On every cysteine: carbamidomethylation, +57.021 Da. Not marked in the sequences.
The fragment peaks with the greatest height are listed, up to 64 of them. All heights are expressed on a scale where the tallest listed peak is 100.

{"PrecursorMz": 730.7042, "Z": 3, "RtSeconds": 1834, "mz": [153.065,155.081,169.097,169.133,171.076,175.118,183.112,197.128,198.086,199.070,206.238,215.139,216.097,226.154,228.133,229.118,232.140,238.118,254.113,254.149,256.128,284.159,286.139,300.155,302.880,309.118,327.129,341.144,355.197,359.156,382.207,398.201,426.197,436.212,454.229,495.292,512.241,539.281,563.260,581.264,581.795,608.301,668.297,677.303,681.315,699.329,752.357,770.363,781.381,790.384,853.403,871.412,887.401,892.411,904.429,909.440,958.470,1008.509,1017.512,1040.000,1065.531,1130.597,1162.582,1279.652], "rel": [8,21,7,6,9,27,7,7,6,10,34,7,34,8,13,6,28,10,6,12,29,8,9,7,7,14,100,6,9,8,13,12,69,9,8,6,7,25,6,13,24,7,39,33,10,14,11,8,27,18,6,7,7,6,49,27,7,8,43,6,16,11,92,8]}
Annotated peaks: 175.118 y1 +R; 232.140 y2 +G; 581.264 y5 +FSD; 668.297 y6 +S; 781.381 y7 +I; 909.440 y8 +Q; 1008.509 y9 +V; 1065.531 y10 +G; 1162.582 y11 +P; 581.795 y11++; 199.070 b2 +[+26.0157]-DG; 327.129 b3 +Q; 426.197 b4 +V; 539.281 b5 +I; 563.260 y5-H2O; 892.411 y8-NH3; 309.118 b3-H2O; 608.301 b6-H2O; 171.076 a2; 398.201 a4; 155.081 internal-PG; 197.128 internal-TL-H2O; 215.139 internal-TL; 228.133 internal-QV; 254.149 internal-PGV; 382.207 internal-PGVQ; 495.292 internal-PGVQI
Likeliest peptide: [+26.0157]-DGQVISTSTLPGVQISFSDGR
Estimated probability: 90%
Other candidates: -
Modified residues: an acetaldehyde adduct on the N-terminus
Monoisotopic mass: 2189.0964 Da
Precursor mass error: -2.6 ppm
Explained intensity: 57%
Source protein: Titin (Ttn, A2ASS6)
Protein's organism: Mus musculus
Neutral mass: 2189.091 Da
Residues whose order the peaks leave open: D1-G2, S6-L10, F17-D19

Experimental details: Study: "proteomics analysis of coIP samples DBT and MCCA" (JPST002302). The sample was prepared from Mus musculus. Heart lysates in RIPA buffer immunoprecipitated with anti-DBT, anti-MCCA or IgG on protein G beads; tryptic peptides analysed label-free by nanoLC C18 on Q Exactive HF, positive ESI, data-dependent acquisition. Sample details: genotype: wild type; treatment: anti-MCCA antibody pull-down. Proteolysis was carried out with trypsin. The fragments were produced by HCD.